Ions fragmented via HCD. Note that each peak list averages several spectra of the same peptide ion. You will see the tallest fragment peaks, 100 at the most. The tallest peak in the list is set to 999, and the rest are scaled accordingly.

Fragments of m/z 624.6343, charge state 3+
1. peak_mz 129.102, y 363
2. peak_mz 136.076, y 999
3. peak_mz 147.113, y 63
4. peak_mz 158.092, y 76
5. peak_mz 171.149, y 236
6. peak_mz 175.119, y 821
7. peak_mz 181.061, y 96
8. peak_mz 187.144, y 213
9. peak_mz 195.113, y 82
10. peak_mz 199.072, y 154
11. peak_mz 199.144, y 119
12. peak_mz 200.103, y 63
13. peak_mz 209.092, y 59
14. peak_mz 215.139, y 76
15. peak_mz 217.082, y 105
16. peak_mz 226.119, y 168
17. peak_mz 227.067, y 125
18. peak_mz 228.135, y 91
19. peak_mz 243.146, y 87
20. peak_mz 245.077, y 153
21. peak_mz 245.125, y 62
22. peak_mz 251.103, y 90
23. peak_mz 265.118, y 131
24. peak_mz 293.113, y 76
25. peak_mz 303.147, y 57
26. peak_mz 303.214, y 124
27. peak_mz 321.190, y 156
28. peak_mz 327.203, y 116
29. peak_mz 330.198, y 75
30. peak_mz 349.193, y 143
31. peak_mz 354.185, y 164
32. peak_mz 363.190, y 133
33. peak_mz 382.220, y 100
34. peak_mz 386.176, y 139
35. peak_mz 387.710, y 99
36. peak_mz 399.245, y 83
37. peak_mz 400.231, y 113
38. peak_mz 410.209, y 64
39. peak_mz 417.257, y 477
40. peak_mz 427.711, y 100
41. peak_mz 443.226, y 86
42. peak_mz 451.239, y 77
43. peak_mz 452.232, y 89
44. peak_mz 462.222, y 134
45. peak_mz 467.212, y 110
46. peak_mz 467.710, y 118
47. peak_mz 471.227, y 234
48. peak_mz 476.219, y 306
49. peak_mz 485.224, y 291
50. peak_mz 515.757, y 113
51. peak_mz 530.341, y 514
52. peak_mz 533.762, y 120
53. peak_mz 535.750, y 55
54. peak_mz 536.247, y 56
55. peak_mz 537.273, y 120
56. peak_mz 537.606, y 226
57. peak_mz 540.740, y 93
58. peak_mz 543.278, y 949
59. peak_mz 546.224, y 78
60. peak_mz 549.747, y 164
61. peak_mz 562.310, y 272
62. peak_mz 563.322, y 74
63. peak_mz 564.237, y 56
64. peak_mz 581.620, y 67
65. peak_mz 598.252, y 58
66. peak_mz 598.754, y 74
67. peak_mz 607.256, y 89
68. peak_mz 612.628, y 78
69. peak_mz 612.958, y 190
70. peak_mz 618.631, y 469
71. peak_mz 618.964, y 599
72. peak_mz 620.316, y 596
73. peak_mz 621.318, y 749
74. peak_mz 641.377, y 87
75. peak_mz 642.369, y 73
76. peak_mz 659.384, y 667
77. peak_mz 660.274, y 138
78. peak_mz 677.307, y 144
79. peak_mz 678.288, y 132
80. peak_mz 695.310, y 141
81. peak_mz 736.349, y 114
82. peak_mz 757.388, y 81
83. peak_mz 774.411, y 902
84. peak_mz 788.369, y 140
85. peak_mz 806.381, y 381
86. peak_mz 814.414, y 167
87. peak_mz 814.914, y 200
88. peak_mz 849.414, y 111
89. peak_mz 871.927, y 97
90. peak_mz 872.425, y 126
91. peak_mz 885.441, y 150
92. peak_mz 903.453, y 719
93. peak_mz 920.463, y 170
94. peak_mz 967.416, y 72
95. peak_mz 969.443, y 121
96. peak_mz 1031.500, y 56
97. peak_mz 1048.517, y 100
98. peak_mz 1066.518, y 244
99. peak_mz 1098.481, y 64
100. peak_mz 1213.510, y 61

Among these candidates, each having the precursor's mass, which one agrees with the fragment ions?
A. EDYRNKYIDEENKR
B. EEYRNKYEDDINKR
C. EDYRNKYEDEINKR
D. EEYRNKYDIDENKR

Result: C, EDYRNKYEDEINKR. The b and y ion matches total 16 for A, 6 for B, 24 for C and 9 for D.

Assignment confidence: almost certain
Explained peaks: 136.076 = Y immonium, 158.092 = y1-NH3, 175.119 = y1, 217.082 = a2, 227.067 = b2-H2O, 228.135 = internal IN, 243.146 = internal NK, 245.077 = b2, 265.118 = internal YE-CO, 293.113 = internal YE, 303.214 = y2, 321.190 = y5-H2O(2+), 330.198 = y5(2+), 387.710 = y6(2+), 399.245 = y3-H2O, 400.231 = y3-NH3, 417.257 = y3, 443.226 = y7-H2O(2+), 452.232 = y7(2+), 476.219 = b7-H2O(2+), 485.224 = b7(2+), 530.341 = y4, 533.762 = y8(2+), 536.247 = a4, 540.740 = b8-H2O(2+), 543.278 = y12(3+), 549.747 = b8(2+), 562.310 = internal YRNK, 563.322 = internal YRNK+i, 564.237 = b4, 581.620 = y13(3+), 598.252 = b9-H2O(2+), 598.754 = b9-H2O(2+)+i, 607.256 = b9(2+), 618.631 = precursor-H2O(3+), 618.964 = precursor-NH3(3+), 641.377 = y5-H2O, 659.384 = y5, 660.274 = b5-H2O, 678.288 = b5, 757.388 = y6-NH3, 774.411 = y6, 788.369 = b6-H2O, 806.381 = b6, 814.414 = y12(2+), 814.914 = y12(2+)+i, 871.927 = y13(2+), 872.425 = y13(2+)+i, 885.441 = y7-H2O, 903.453 = y7, 969.443 = b7, 1066.518 = y8, 1098.481 = b8, 1213.510 = b9